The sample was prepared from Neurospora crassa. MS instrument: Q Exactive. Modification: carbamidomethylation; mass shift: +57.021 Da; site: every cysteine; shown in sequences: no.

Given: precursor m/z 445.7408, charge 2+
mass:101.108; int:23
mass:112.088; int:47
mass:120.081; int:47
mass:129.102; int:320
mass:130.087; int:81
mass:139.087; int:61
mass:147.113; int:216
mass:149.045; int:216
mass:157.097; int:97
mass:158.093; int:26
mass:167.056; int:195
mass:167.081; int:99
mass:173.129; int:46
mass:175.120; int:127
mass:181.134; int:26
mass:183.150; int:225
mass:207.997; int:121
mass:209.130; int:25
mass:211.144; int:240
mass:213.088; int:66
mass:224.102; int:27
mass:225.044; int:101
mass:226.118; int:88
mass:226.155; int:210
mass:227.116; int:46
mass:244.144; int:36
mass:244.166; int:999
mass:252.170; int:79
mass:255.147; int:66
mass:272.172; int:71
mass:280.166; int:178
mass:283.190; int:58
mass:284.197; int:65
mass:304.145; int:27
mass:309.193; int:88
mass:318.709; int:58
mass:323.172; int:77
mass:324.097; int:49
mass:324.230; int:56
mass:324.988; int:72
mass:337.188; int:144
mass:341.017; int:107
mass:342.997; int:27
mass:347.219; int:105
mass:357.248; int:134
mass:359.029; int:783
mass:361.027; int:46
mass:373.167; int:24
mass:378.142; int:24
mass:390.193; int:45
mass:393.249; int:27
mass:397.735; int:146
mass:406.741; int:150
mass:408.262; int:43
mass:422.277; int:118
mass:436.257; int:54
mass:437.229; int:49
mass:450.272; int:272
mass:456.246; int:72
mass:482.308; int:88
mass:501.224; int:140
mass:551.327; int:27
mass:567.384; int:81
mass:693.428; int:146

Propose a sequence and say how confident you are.
VGS[Phospho]PIIPK
How sure: 99%
Alternatives: -

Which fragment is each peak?
147.113 y_1, 244.166 y_2, 357.248 y_3, 567.384 y_5, 284.197 y_5(2+), 157.097 b_2, 324.097 b_3, 130.087 y_1-NH3, 226.155 y_2-H2O, 318.709 y_6-H3PO4(2+), 693.428 y_7-H3PO4, 347.219 y_7-H3PO4(2+), 139.087 b_2-H2O, 226.118 b_3-H3PO4, 323.172 b_4-H3PO4, 436.257 b_5-H3PO4, 129.102 a_2, 437.229 prec-NH3(2+), 324.230 int(PII), 378.142 int(S[Phospho]PI), 101.108 imm. K

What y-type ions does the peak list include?
y1, y2, y3 and y5.

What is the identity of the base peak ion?
m/z 244.166 corresponds to y_2, i.e. the last 2 residues (PK), charge 1+.